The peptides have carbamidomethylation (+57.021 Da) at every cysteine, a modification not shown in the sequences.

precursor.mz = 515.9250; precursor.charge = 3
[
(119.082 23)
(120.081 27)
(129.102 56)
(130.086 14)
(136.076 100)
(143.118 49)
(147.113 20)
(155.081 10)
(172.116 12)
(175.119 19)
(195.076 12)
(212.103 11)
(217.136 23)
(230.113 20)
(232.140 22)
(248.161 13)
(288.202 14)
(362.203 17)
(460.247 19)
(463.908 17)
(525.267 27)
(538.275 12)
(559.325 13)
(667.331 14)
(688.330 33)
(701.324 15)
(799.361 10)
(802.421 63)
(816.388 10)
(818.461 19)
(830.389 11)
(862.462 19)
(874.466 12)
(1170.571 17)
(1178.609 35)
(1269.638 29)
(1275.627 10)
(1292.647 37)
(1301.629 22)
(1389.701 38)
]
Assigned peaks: 147.11 = y1; 248.16 = y2; 362.20 = y3; 525.27 = y4; 688.33 = y5; 816.39 = y6; 1301.63 = y10; 129.10 = y1-H2O; 130.09 = y1-NH3; 799.36 = y6-NH3; 217.14 = a2; 136.08 = imm(Y)
Ranked matches:
1. MLKDIEQYYNTK, confident
Monoisotopic mass: 1544.7545 Da; Precursor mass error: -0.8 ppm; Explained intensity: 36%; Bond coverage: 7 of 11; Species: Nematostella vectensis; Order not shown by the fragments: M1-L2, K3-E6

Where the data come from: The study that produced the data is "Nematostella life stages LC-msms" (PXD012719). Source organism: Nematostella vectensis. The peptides come from proteins digested with trypsin. Measured on Q Exactive. Charge deconvolution was applied to those fragments whose charge was readable.